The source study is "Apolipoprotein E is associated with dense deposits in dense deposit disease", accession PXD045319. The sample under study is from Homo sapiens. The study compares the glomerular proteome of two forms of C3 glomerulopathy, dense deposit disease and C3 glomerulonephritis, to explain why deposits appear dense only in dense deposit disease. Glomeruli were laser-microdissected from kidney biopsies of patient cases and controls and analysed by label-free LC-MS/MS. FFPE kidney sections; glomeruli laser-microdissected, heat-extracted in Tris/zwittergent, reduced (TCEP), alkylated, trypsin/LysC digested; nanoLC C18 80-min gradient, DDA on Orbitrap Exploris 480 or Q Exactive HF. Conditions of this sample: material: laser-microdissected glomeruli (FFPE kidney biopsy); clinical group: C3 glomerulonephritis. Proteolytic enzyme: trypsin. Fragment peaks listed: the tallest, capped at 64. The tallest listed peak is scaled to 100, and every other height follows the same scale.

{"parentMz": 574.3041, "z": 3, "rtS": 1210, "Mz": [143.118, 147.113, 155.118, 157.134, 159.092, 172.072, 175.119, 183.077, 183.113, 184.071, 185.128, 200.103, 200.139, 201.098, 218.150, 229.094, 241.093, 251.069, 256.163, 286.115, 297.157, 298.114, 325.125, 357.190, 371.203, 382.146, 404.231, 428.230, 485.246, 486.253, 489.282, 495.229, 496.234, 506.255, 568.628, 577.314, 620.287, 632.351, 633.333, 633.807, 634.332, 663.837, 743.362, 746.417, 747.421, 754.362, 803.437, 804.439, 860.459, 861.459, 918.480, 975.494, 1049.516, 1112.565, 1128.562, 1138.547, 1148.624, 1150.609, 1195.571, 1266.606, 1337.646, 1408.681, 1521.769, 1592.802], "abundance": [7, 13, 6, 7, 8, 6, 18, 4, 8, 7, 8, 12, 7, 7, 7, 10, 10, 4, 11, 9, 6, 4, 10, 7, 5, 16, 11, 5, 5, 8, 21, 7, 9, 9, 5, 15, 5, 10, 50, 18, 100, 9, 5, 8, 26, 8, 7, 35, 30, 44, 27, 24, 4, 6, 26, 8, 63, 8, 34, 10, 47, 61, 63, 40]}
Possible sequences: {"KALAAAGYDVEK[Methyl]NNSR": 0.85, "another sequence or form": 0.15}
Mods: methylation on K12
Elemental formula: C73H121N23O25
Calculated mass: 1719.8904 Da
Intensity explained: 39%
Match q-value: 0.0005
Neutral mass: 1719.890 Da
Assigned peaks:
y1 175.119
y5 632.351
y7 860.459
y8 975.494
y9 1138.547
y10 1195.571
y11 1266.606
y11^2+ 633.807
y12 1337.646
y13 1408.681
y14 1521.769
y15 1592.802
b2 200.139
b8 746.417
b2-NH3 183.113
precursor-NH3^3+ 568.628
int(AAG) 200.103
int(ALA) 256.163
int(K[Methyl]NN) 371.203
int(DVEK[Methyl]) 486.253